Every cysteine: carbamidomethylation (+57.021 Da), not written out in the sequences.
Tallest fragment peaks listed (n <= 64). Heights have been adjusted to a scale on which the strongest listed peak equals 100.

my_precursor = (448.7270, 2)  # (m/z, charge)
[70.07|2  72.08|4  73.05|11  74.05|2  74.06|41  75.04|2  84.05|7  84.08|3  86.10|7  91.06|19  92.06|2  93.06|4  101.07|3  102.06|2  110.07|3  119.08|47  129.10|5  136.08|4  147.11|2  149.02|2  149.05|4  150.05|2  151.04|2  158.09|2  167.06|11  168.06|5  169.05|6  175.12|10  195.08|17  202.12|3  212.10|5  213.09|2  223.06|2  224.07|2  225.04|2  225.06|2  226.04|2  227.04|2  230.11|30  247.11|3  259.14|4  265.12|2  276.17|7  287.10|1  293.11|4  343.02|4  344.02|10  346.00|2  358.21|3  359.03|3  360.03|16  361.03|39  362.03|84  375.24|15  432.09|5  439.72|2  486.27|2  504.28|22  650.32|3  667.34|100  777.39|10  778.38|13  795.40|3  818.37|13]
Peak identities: 72.08 is immonium V, 74.06 is a1, 84.05 is immonium E-18, 101.07 is immonium Q, 102.06 is immonium E, 136.08 is immonium Y, 158.09 is y1-17, 175.12 is y1, 202.12 is a2, 212.10 is b2-18, 213.09 is b2-17, 230.11 is b2, 259.14 is y2-17, 265.12 is int(YE-28), 276.17 is y2, 293.11 is int(YE), 358.21 is y3-17, 375.24 is y3, 439.72 is precursor-18^2+, 486.27 is y4-18, 504.28 is y4, 650.32 is y5-17, 667.34 is y5, 777.39 is y6-18, 778.38 is y6-17, 795.40 is y6
What it could be:
1. TQYEVTR (confidence 99%)
Elemental formula: C38H61N11O14
Bonds covered: 6 of 6
Observed mass: 895.439 Da

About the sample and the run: Organism: Enterobacter cloacae. Conditions of this sample: strain: ATCC 23355; material: cell lysate; extract: streptavidin enrichment of click-labelled proteins. Enzyme used for proteolysis: trypsin. Note that the instrument was Q Exactive Plus. The peak lists were processed by MaxQuant, which moves fragments of known charge to their 1+ m/z.